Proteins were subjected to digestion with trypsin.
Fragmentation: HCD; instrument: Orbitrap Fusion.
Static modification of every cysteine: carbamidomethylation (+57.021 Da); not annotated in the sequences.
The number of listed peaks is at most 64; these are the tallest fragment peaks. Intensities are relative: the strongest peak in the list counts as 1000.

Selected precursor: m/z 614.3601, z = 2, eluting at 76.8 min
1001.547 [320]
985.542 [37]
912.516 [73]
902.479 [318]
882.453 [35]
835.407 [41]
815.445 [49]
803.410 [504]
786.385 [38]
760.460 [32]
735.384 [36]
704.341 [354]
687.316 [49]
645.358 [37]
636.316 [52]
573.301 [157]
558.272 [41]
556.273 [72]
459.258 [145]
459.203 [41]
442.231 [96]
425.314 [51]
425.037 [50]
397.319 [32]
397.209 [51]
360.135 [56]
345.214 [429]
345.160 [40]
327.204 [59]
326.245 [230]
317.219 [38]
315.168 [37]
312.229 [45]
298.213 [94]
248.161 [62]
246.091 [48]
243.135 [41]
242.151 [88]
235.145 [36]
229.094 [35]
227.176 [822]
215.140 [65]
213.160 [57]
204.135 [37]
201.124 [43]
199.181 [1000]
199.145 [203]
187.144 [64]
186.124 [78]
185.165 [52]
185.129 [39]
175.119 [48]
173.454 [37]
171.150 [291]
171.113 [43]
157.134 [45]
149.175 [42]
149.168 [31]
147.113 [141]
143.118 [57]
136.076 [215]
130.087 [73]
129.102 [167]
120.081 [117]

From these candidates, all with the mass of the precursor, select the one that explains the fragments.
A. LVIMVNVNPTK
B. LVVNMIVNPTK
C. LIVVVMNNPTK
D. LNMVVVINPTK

Result: C, LIVVVMNNPTK. Matched b and y ion counts: 7 for A, 6 for B, 12 for C and 4 for D.

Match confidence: high, 99%
Identified fragments: a2 199.181, b2 227.176, y7 803.410, y3 345.214, y6 704.341, y9 1001.547, y8 902.479, VV-CO internal 171.150, b3 326.245, VV internal 199.145, y1-H2O 129.102, y5 573.301, y4 459.258, y1 147.113, y4-NH3 442.231, VVV internal 298.213, y1-NH3 130.087, y5-NH3 556.273, y2 248.161, y3-H2O 327.204, IV internal 213.160, MNN internal 360.135, IV-CO internal 185.165, b4 425.314, y6-NH3 687.316, MN internal 246.091, IVV internal 312.229, VMNN internal 459.203, VMN internal 345.160, y7-NH3 786.385, NN internal 229.094, a4 397.319